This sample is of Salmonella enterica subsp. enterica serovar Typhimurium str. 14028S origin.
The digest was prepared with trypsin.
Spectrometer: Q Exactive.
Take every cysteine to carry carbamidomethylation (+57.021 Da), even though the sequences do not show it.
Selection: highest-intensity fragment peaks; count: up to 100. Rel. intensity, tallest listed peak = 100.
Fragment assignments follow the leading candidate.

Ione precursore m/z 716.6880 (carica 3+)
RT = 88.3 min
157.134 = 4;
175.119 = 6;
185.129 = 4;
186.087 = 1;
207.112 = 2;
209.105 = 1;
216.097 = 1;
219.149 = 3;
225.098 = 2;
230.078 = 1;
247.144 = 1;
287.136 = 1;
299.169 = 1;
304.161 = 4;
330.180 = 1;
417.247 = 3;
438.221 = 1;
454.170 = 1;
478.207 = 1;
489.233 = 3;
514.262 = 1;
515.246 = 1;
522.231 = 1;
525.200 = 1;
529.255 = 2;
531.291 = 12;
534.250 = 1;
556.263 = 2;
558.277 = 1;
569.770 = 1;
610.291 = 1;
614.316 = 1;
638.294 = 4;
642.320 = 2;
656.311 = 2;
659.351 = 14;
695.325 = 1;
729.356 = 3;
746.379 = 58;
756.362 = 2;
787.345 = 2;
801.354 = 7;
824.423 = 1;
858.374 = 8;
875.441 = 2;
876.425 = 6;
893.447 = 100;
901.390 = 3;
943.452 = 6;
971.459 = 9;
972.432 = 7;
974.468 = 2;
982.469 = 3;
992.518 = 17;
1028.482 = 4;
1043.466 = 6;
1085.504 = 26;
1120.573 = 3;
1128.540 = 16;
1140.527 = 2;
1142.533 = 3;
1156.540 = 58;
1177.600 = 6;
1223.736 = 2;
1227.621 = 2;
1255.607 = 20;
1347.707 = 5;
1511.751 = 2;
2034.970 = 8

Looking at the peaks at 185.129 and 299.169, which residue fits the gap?
The peaks are 114.040 apart, matching asparagine (N) with residue mass 114.043.

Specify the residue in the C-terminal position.
R (arginine).

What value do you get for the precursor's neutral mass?
2147.042 Da, the result of (m/z minus 1.00728) times 3.

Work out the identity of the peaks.
a2 157.134
y1 175.119
b2 185.129
int(AN) 186.087
int(SQ) 216.097
int(VF-CO) 219.149
int(SH) 225.098
int(ND) 230.078
int(VF) 247.144
y2-NH3 287.136
b3 299.169
y2 304.161
y5++ 330.180
y3 417.247
y7-H2O++ 438.221
int(NDSH) 454.170
y4-NH3 514.262
y4 531.291
b11-H2O++ 534.250
b12-H2O++ 569.770
b6 638.294
y5-NH3 642.320
y5 659.351
y6-NH3 729.356
y6 746.379
b7 801.354
y15++ 824.423
b8 858.374
y7-H2O 875.441
y7-NH3 876.425
y7 893.447
b9 971.459
y18++ 982.469
y8 992.518
b10 1028.482
b11 1085.504
y10 1120.573
a12 1128.540
b12 1156.540
y11 1177.600
a13 1227.621
b13 1255.607
y13 1347.707
y19 2034.970

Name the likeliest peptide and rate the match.
LANDSHYGLGGAVFSQNIER
ID confidence: 99%